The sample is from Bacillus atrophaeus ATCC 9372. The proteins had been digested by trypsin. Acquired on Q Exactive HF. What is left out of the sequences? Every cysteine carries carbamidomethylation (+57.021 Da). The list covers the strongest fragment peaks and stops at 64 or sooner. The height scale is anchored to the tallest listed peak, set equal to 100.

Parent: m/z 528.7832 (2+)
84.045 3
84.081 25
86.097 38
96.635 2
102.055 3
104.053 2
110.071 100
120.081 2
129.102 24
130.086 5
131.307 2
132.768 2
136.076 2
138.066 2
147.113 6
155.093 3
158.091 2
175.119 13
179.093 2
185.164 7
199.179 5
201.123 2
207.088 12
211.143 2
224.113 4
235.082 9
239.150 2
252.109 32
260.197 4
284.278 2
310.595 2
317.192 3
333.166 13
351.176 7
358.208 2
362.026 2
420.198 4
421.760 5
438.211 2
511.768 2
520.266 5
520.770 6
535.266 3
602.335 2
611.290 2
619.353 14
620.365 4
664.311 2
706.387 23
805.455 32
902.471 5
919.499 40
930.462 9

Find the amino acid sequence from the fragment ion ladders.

The precursor, m/z 528.7832 with charge state 2+, has neutral mass 1055.552 Da.

For the y series, read from the C-terminus and start from water plus a proton (19.018):
y1 175.119: +156.101 = R
y? 619.353: +444.234 = unidentified residues
y? 706.387: +87.034 = S
y? 805.455: +99.068 = V
y? 919.499: +114.044 = N
From the last y ion to the whole peptide (MH+): 137.06 = H

Here is the b series, read from the N-terminus and starting from a proton (1.007):
b2 252.109: +251.102 = a mass that would fit H + N
b3 351.176: +99.067 = V
b4 438.211: +87.035 = S
b5 535.266: +97.055 = P

Across the two ladders, b 535.266 to the complement of y 175.119: 347.18 = unidentified residues

These singly charged ions give only part of the sequence: HNVSP[gap 347.18]R.

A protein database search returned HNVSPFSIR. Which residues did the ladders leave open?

347.18: FSI, 347.185 by calculation
Whole peptide: calculated 1055.551 Da, measured 1055.552.

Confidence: 0.99
Fragment ions:
175.119: y1 +R
619.353: y5
706.387: y6 +S
805.455: y7 +V
919.499: y8 +N
252.109: b2 +HN
351.176: b3 +V
438.211: b4 +S
535.266: b5 +P
158.091: y1-NH3
358.208: y3-NH3
602.335: y5-NH3
902.471: y8-NH3
235.082: b2-NH3
333.166: b3-H2O
420.198: b4-H2O
224.113: a2
520.266: parent-NH3^2
201.123: int. SI
86.097: Imm-L/I
110.071: Imm-H
120.081: Imm-F
520.770: parent-NH3^2 isotope